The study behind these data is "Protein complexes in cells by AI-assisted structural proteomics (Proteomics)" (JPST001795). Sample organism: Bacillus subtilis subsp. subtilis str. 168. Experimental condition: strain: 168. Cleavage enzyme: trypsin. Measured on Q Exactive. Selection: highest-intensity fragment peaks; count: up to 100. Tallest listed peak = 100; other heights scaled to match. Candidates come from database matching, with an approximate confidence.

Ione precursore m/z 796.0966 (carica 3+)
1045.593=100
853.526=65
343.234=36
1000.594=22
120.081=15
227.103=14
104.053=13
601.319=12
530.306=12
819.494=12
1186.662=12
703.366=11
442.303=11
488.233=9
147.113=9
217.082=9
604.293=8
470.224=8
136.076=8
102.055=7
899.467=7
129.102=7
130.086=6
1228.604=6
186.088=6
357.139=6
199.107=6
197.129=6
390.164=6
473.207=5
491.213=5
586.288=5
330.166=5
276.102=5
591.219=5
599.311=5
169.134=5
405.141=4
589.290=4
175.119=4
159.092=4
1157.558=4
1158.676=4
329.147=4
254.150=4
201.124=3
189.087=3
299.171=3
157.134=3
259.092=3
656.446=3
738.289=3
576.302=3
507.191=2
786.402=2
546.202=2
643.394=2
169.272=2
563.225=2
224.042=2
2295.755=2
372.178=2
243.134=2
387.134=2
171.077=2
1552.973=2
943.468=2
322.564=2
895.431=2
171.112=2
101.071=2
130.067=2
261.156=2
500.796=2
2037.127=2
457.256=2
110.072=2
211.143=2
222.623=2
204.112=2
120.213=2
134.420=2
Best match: TDISAIGQLEEALPEYTIVPVK (99%)
Chemical formula: C108H176N24O36; Precursor mass error: +0.0 ppm; Cleavages seen: 12 of 21; From protein: Uncharacterized protein YkgA (ykgA, O34497); Taxon: Bacillus subtilis; Precursor neutral mass: 2385.268 Da
Assigned peaks:
ion	m/z
y1	147.113
y3	343.234
y4	442.303
y7	819.494
y9	1045.593
y10	1158.676
b2	217.082
b3	330.166
b5	488.233
b6	601.319
b8	786.402
b11	1157.558
b12	1228.604
y1-H2O	129.102
y1-NH3	130.086
b5-H2O	470.224
a2	189.087
int. VP-CO	169.134
int. IG	171.112
int. GQ	186.088
int. VP	197.129
int. PE-CO	199.107
int. IS	201.124
int. LP	211.143
int. PE	227.103
int. LE	243.134
int. EE	259.092
int. IGQ	299.171
int. LEE	372.178
int. PEY	390.164
int. PEYT	491.213
int. PEYTI	604.293
int. PEYTIV	703.366
imm. Q	101.071
imm. E	102.055
imm. Y	136.076